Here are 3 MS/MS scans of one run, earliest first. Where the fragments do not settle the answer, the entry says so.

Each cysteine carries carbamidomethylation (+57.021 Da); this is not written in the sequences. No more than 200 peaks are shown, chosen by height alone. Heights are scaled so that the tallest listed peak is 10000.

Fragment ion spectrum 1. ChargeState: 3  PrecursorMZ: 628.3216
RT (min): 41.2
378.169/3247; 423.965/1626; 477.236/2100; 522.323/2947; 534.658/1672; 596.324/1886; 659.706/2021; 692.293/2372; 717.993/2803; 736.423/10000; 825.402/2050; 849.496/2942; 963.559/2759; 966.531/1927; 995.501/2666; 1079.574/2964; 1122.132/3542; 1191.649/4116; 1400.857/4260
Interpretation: GAFAESEIDNLDVYVLK (confidence 0.90)
Explained peaks:
* 522.323 = y4
* 736.423 = y6
* 849.496 = y7
* 963.559 = y8
* 1191.649 = y10
* 596.324 = y10^2
* 692.293 = b7

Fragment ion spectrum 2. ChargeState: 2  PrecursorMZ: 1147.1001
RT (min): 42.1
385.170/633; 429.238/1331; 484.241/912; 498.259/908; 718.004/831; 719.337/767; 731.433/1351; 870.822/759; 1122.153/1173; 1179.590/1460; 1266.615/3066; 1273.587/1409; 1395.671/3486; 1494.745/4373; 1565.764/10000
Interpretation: IISDISVAVESGEFDTEGLLAK (confidence 0.90)
Explained peaks:
* 731.433 = y7
* 1179.590 = y11
* 1266.615 = y12
* 1395.671 = y13
* 1494.745 = y14
* 1565.764 = y15
* 429.238 = b4

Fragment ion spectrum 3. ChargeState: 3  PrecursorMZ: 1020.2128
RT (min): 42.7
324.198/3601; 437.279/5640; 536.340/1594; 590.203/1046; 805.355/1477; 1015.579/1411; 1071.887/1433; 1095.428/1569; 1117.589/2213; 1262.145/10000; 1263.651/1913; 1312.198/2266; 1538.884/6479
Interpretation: (-17.03)-QIVLVGSM(+15.99)GGTNINHPLNSIGNANILVWK (confidence 0.60)
Explained peaks:
* 1538.884 = y14
* 1262.145 = y24^2
* 324.198 = b3
* 437.279 = b4
* 536.340 = b5

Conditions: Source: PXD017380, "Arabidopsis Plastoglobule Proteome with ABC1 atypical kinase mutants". The sample originates from Arabidopsis thaliana. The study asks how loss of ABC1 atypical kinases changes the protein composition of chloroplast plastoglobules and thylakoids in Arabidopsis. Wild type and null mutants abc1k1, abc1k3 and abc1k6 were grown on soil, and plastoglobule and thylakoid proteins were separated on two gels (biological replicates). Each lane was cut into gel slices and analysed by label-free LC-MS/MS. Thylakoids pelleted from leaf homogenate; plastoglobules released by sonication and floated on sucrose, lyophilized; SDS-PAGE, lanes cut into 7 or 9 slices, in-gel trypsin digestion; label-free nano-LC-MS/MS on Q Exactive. The sample: strain: Col-0; time: 2.5 weeks growth; medium: soil, 16 hour photoperiod. Enzyme: trypsin. The data come from Q Exactive.